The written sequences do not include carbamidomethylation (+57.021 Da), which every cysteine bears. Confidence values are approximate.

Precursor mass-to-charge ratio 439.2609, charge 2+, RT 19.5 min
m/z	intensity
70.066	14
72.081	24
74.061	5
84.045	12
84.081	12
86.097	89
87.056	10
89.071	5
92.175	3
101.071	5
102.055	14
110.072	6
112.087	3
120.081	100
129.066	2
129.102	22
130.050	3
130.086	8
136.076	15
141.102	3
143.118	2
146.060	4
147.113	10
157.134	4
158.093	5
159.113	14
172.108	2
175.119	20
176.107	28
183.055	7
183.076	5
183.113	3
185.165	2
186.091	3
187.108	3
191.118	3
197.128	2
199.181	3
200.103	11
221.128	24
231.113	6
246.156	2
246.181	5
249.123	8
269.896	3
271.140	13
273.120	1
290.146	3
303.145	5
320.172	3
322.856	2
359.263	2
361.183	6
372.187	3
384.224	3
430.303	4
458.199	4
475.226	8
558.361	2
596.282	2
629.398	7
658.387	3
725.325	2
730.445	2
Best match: FTAQAIVK, probability 0.99
Modifications: none
Monoisotopic mass: 876.5069 Da
Intensity explained: 62%
Bonds covered: 7 of 7
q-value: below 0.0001
Protein match: Soluble pyridine nucleotide transhydrogenase (sthA, B6ENT7)
Location: 333-340
Taxon: Aliivibrio salmonicida
Measured neutral mass: 876.507 Da
Assigned peaks: 72.081 imm(V), 74.061 imm(T), 84.045 imm(Q-NH3), 84.081 imm(K-NH3), 86.097 imm(L/I), 101.071 imm(Q), 120.081 imm(F), 129.102 y1-H2O, 130.086 y1-NH3, 147.113 y1, 172.108 int(AQ-CO), 200.103 int(AQ), 221.128 a2, 231.113 b2-H2O, 246.181 y2, 249.123 b2, 271.140 int(AQA), 359.263 y3, 372.187 int(TAQA), 384.224 int(AQAI), 430.303 y4, 558.361 y5, 629.398 y6, 730.445 y7
Another precursor seems to contribute: YRFEELNADR (3+, m/z 438.21): 175.119 y1, 290.146 y2, 320.172 b2, 361.183 y3, 475.226 y4, 596.282 b4, 725.325 b5

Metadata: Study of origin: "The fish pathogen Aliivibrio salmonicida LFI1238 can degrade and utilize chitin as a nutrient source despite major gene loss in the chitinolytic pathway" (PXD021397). The sample was prepared from Aliivibrio salmonicida LFI1238. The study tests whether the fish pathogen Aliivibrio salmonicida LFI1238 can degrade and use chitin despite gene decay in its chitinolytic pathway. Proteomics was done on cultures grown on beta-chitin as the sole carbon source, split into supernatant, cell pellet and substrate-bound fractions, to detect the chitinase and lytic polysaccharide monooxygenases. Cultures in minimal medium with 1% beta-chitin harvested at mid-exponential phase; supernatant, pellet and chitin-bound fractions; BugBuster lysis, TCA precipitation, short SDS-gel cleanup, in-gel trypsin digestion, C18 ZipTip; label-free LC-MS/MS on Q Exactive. Recorded for this sample: strain: LFI1238; medium: minimal medium with 1% beta-chitin as sole carbon source; time: mid-exponential phase. Cleaved with trypsin. Instrument: Q Exactive (fragmentation by HCD).